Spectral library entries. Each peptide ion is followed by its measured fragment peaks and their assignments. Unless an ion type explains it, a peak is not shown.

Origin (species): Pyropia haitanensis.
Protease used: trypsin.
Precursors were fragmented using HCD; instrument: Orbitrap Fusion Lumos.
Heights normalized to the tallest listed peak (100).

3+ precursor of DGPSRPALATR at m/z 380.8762
[
112.087, 4% = Imm-R-NH3
145.061, 17% = a2
158.092, 11% = y1-NH3
169.098, 7% = internal PA
173.056, 8% = b2
175.119, 37% = y1
244.141, 5% = internal SR
259.144, 7% = y2-NH3
276.168, 11% = y2
314.696, 7% = y6^2+
323.527, 18% = y9^3+
330.180, 5% = y3-NH3
347.204, 43% = y3
392.748, 7% = y7^2+
427.260, 5% = y8-H2O^2+
436.262, 100% = y8^2+
460.291, 14% = y4
475.782, 5% = y9-H2O^2+
476.274, 8% = y9-NH3^2+
484.788, 45% = y9^2+
509.288, 8% = internal PSRPA
513.292, 12% = y10^2+
531.320, 22% = y5
628.378, 50% = y6
663.330, 9% = b7-H2O
854.479, 5% = y8-NH3
]
Posterior probability: 0.99

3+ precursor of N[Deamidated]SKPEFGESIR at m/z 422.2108
[
120.080, 80% = Imm-F
158.092, 6% = y1-NH3
173.127, 18% = internal SI-CO
175.070, 5% = a2
175.118, 41% = y1
187.071, 7% = internal GE
199.107, 10% = internal PE-CO
201.122, 8% = internal SI
216.135, 6% = internal SK
227.101, 20% = internal PE
271.174, 4% = y2-NH3
274.105, 4% = internal GES
288.202, 8% = y2
355.197, 6% = internal KPE
358.211, 6% = y3-NH3
375.235, 64% = y3
428.206, 4% = b4
442.228, 7% = internal SKPE
458.730, 6% = y8-H2O^2+
467.735, 5% = y8^2+
468.240, 5% = y8^2+ isotope
486.268, 12% = y4-H2O
504.280, 32% = y4
529.261, 4% = a5
539.250, 9% = b5-H2O
543.288, 14% = y5-H2O
544.281, 8% = y5-NH3
557.262, 19% = b5
561.300, 100% = y5
708.369, 21% = y6
761.337, 4% = b7
819.401, 6% = y7-H2O
934.465, 17% = y8
]
Posterior probability: 0.98